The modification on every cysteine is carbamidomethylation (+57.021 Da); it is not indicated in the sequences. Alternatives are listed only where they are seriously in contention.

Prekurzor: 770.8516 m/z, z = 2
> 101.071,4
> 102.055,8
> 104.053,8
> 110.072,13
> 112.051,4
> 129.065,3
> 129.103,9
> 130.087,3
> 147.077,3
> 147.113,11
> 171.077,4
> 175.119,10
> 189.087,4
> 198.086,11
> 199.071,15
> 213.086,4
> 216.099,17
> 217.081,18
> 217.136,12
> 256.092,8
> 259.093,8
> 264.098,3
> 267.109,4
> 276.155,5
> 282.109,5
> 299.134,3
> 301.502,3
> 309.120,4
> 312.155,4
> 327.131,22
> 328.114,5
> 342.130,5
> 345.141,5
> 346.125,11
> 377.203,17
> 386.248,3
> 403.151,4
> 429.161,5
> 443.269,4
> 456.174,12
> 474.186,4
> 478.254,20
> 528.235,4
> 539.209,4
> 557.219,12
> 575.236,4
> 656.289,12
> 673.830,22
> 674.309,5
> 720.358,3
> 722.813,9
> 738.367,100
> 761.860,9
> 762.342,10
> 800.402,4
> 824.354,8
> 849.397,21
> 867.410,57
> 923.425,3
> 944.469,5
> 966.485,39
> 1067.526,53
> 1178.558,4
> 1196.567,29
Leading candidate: AGSEETVEPYTTEK (prob. 0.99)
Modifications: none | Formula: C65H101N15O28 | Precursor error: -3.5 ppm | Bonds covered: 11 of 13 | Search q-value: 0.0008 | Taxon: Gallus gallus | Observed mass: 1539.689 Da | Residues whose order the peaks leave open: A1-G2, P9-Y10
Assigned peaks: 738.37 (y6) | 867.41 (y7) | 1067.53 (y9) | 966.49 (y8) | 1196.57 (y10) | 327.13 (b4-H2O) | 849.40 (y7-H2O) | 478.25 (y4) | 217.08 (internal SE) | 216.10 (b3) | 377.20 (y3) | 199.07 (internal SE-H2O) | 557.22 (b6-H2O) | 456.17 (b5-H2O) | 656.29 (b7-H2O) | 198.09 (b3-H2O) | 147.11 (y1) | 346.13 (internal SEE) | 762.34 (prec-NH3 2+) | 761.86 (prec-H2O 2+) | 129.10 (y1-H2O) | 259.09 (internal EE) | 102.06 (imm E) | 345.14 (b4) | 674.31 (b7) | 328.11 (internal SEE-H2O) | 276.16 (y2) | 101.07 (a2) | 575.24 (b6) | 1178.56 (y10-H2O) | 474.19 (b5) | 189.09 (internal SE-CO) | 129.07 (b2) | 130.09 (y1-NH3) | 720.36 (y6-H2O)

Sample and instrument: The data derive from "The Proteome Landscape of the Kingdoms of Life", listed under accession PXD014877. Sample details: organism: Gallus gallus; fraction: high-pH fraction 7. Digestion: trypsin. The mass spectrometer used was Q Exactive, with HCD as the fragmentation method.